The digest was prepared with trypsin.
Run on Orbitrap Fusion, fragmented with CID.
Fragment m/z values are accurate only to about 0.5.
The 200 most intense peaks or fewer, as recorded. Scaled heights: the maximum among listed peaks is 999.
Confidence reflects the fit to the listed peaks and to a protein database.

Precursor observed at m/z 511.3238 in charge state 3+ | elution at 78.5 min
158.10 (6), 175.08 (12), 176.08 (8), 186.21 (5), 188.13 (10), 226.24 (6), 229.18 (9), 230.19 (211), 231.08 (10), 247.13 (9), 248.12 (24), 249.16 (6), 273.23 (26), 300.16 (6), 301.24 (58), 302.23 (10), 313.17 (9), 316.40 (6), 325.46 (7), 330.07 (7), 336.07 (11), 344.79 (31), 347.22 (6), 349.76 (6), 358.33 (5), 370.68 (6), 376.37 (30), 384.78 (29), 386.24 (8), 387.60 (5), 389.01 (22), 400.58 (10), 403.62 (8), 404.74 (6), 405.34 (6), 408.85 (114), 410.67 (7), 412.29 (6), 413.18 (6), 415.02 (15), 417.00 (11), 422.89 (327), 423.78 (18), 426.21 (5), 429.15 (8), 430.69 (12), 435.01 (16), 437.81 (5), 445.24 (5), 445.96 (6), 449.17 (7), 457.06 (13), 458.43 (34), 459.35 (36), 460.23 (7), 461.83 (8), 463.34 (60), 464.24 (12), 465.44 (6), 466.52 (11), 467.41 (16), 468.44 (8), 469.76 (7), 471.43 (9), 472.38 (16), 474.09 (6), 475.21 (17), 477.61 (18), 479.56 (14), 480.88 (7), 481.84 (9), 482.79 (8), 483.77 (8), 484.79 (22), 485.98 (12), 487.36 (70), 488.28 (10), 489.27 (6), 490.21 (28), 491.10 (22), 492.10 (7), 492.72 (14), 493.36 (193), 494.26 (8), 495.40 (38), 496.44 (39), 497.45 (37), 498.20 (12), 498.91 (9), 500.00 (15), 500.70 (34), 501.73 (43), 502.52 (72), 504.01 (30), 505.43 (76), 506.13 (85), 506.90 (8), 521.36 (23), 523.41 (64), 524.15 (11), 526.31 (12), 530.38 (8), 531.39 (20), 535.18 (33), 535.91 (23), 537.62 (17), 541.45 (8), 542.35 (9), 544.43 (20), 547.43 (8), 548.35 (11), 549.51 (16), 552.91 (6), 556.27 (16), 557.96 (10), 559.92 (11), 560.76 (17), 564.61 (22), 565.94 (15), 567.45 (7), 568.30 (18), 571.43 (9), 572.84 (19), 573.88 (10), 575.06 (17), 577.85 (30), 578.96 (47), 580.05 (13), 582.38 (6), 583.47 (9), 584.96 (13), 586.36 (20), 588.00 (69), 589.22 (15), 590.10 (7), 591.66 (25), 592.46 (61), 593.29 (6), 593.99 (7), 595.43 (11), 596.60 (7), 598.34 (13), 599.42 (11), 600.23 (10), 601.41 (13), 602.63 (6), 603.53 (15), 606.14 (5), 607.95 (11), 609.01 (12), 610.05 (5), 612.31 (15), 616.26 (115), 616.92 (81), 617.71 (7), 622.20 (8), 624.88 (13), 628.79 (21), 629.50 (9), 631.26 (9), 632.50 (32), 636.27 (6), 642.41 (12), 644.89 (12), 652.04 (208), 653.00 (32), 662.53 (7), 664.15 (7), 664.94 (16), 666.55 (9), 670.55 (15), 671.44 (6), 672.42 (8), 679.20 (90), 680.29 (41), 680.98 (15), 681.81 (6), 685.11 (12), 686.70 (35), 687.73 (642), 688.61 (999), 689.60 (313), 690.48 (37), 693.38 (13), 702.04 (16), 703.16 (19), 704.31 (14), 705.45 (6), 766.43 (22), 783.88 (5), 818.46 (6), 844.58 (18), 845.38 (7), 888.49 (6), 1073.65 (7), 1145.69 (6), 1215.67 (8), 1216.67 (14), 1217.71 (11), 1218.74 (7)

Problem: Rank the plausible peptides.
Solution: (+229.16)-AWK(+229.16)PQSK(+229.16)
Est. probability: 98%

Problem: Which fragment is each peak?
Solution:
a1 273.23
b1 301.24
y4++ 344.79
y1 376.37
b3++ 422.89
a2 459.35
y2 463.34
y2 isotope 464.24
b2 487.36
b2 isotope 488.28
y5++ 523.41
b6++ 578.96
y6++ 616.26
y4 688.61
y4 isotope 689.60